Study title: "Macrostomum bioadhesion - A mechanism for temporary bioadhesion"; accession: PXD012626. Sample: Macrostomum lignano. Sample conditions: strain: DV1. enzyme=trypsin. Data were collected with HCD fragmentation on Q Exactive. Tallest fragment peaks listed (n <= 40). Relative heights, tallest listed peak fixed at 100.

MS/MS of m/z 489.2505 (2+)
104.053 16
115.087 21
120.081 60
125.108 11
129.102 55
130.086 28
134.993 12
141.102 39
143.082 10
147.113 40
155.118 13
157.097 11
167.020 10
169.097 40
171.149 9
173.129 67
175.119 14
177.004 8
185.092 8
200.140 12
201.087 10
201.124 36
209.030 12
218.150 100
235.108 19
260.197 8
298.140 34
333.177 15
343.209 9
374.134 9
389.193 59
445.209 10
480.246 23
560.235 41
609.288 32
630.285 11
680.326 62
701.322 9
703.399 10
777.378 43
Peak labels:
  147.11 y1 +K
  218.15 y2 +A
  333.18 y3 +D
  480.25 y4 +F
  609.29 y5 +E
  680.33 y6 +A
  777.38 y7 +P
  389.19 y7²⁺
  201.12 b2 +LS
  129.10 y1-H2O
  130.09 y1-NH3
  200.14 y2-H2O
  173.13 a2
  141.10 int(PA-CO)
  157.10 int(SP-CO)
  169.10 int(PA)
  185.09 int(SP)
  201.09 int(AE)
  298.14 int(PAE)
  445.21 int(PAEF)
  560.24 int(PAEFD)
  120.08 imm F
Candidate peptides:
1. LSPAEFDAK (99%)
Mods: none
Elemental formula: C44H68N10O15
Calculated mass: 976.4866 Da
Mass error: -0.1 ppm
Intensity explained: 80%
Bond coverage: 7 of 8
Measured neutral mass: 976.486 Da
Order not shown by the fragments: L1-S2